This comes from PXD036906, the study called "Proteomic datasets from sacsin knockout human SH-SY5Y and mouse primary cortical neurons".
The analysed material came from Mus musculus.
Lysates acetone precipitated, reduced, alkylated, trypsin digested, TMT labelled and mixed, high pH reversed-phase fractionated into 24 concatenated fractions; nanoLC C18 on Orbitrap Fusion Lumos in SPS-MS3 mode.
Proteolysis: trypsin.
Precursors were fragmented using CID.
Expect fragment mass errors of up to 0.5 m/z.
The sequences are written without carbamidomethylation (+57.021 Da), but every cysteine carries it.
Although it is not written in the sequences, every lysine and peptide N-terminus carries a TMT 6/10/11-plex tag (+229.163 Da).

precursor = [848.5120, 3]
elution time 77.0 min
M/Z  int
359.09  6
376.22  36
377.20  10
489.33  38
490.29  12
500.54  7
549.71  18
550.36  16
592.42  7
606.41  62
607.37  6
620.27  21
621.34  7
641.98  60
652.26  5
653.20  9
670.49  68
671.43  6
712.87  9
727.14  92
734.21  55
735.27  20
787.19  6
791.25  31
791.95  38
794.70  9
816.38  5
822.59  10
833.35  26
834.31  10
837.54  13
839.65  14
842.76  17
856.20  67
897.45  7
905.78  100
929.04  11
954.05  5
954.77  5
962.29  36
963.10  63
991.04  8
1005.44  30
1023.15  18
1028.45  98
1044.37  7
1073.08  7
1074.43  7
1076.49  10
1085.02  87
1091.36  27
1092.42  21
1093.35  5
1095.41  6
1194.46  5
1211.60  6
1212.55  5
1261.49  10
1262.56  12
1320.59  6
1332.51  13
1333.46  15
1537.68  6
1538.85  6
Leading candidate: KLAVNNIAGIEEVNMIK
How sure: 99%
Not ruled out: none
Chemical formula: C105[13C]12H202N25[15N]3O31S | Matched intensity: 75% | Protein: Transcription factor BTF3 homolog 4 (Btf3l4, Q9CQH7) | Species: Mus musculus | Measured neutral mass: 2542.514 Da | Stretches of unproven order: K1-V4
Peak labels: 905.78 b13++; 1028.45 b15++; 727.14 b10++; 1085.02 b16++; 670.49 b9++; 856.20 b12++; 606.41 b7++; 641.98 b8++; 734.21 y4+; 489.33 y2+; 791.95 b11++; 376.22 y1+; 962.29 y6+; 1091.36 y7+; 833.35 y5+; 1092.42 y7+ M+1; 620.27 y3+; 735.27 y4+ M+1; 549.71 b6++; 842.76 precursor-H2O+++; 837.54 y13++; 1332.51 y10+; 490.29 y2+ M+1; 377.20 y1+ M+1; 834.31 y5+ M+1; 1261.49 y9+; 1074.43 y7-NH3+; 621.34 y3+ M+1; 359.09 y1-NH3+; 1211.60 b7+; 816.38 y5-NH3+; 1212.55 b7+ M+1